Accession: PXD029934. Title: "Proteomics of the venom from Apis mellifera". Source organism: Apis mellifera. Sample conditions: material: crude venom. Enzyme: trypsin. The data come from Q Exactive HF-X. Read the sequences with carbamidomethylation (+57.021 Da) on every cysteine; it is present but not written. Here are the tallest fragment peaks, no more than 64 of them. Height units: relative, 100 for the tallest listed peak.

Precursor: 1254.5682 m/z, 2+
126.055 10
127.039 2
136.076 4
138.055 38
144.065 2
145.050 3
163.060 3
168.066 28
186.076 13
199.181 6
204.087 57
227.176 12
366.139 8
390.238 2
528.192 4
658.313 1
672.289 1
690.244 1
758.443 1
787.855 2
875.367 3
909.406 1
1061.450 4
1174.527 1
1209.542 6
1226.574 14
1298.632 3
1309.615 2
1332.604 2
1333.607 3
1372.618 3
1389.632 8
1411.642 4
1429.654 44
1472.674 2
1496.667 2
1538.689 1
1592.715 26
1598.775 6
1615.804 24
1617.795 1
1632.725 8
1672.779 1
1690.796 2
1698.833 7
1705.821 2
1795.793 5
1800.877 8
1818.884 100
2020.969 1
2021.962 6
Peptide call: IIYPGTLWCGHGN[Glycan:HexNAc2Hex3]K
Reliability: 90%
Modified residues: an N-glycan of composition HexNAc2Hex3 on N13
Chemical formula: C108H166N22O44S
Calculated monoisotopic mass: 2507.1149 Da
Precursor mass error: +2.8 ppm
Cleavages seen: 5 of 13
Source protein: Phospholipase A2 (P00630)
Taxon: Apis mellifera
Precursor neutral mass: 2507.122 Da
Residues whose order the peaks leave open: P4-L7, C9-H11, G12-K14
Fragment annotation: 1818.884 is Y1, 204.087 is oxonium HexNAc, 138.055 is oxonium HexNAc fragment, 168.066 is oxonium HexNAc-2H2O, 1615.804 is Y0, 1226.574 is y11, 186.076 is oxonium HexNAc-H2O, 227.176 is b2, 366.139 is oxonium HexHexNAc, 1389.632 is y12, 1209.542 is y11-NH3, 2021.962 is Y2, 199.181 is a2, 136.076 is imm Y, 528.192 is oxonium Hex2HexNAc, 1372.618 is y12-NH3, 1298.632 is b11, 390.238 is b3, 144.065 is oxonium HexNAc fragment, 672.289 is y6, 758.443 is b7